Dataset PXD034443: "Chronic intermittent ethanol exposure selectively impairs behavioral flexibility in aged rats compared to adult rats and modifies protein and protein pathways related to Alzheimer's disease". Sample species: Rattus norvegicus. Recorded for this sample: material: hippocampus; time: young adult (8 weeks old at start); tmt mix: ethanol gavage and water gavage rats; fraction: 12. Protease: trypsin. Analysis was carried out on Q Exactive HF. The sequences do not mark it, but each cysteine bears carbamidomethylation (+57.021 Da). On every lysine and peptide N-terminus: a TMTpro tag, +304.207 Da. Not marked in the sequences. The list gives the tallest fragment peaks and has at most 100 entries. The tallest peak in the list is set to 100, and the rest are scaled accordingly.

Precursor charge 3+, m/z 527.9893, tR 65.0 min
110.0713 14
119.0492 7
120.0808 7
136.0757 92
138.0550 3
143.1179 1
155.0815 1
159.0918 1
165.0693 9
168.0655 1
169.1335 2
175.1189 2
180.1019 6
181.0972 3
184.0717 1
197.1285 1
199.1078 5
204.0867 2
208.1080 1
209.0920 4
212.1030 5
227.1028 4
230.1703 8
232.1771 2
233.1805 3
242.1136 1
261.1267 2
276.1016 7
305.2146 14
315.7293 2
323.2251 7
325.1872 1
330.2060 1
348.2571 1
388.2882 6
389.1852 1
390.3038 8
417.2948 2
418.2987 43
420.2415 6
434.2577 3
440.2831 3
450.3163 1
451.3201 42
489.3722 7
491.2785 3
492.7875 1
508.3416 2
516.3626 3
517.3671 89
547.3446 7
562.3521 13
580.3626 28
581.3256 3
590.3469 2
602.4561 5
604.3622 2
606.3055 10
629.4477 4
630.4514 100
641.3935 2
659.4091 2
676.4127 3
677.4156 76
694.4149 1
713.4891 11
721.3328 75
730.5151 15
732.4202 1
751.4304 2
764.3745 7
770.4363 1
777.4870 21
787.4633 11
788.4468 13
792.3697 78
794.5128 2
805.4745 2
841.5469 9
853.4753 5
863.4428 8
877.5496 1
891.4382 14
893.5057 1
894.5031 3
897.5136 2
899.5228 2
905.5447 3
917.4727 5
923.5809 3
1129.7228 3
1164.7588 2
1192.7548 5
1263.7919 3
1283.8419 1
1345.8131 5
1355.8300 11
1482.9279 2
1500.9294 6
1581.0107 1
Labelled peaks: 451.3201 is y1 +K | 580.3626 is y2 +E | 677.4156 is y3 +P | 805.4745 is y4 +Q | 418.2987 is b1 +L | 517.3671 is b2 +V | 630.4514 is b3 +L | 777.4870 is b4 +M[+15.9949] | 905.5447 is b5 +Q | 562.3521 is y2-H2O | 659.4091 is y3-H2O | 330.2060 is y3-H2O(2+) | 787.4633 is y4-H2O | 788.4468 is y4-NH3 | 713.4891 is b4-CH4SO | 841.5469 is b5-CH4SO | 390.3038 is a1 | 489.3722 is a2 | 602.4561 is a3 | 877.5496 is a5 | 199.1078 is int(PE-CO) | 209.0920 is int(PE-H2O) | 227.1028 is int(PE) | 261.1267 is int(LM[+15.9949]) | 276.1016 is int(M[+15.9949]Q) | 389.1852 is int(LM[+15.9949]Q) | 305.2146 is intact tag
Possible identities:
  LVLM[+15.9949]QPEK, very high
Mods: oxidation on M4
Molecular formula: C59[13C]14H126N12[15N]4O19S
Source protein: Protein disulfide-isomerase A4 (Pdia4, P38659)
Organism: Rattus norvegicus
Neutral mass: 1580.946 Da